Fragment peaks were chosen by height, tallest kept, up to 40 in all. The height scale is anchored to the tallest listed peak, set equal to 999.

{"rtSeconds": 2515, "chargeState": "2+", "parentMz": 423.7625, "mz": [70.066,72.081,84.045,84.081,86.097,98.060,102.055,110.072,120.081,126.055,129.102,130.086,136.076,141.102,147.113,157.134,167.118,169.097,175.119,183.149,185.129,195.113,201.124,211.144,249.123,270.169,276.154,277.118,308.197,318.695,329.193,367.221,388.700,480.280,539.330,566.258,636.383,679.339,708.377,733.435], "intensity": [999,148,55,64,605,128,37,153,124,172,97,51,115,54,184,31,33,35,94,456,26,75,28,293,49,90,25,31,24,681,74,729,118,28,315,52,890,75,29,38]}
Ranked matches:
1. IPPPLPGR | high, 98%
Mods: none; Formula: C40H67N11O9; Monoisotopic mass: 845.5123 Da; Mass error: -2.2 ppm; Cleavages seen: 5 of 7; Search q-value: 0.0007; Observed mass: 845.510 Da
Interpreted peaks:
70.066 imm P
636.383 y6
367.221 y7++
318.695 y6++
86.097 imm L/I
183.149 a2
539.330 y5
211.144 b2
175.119 y1
270.169 y5++
195.113 internal-PP
329.193 y3
733.435 y7
167.118 internal-PP-CO
308.197 b3

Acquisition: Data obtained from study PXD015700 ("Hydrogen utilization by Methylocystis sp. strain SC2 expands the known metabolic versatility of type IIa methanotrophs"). Source organism: Methylocystis hydrogenophila. The proteins had been digested by trypsin. Note that the instrument was Q Exactive.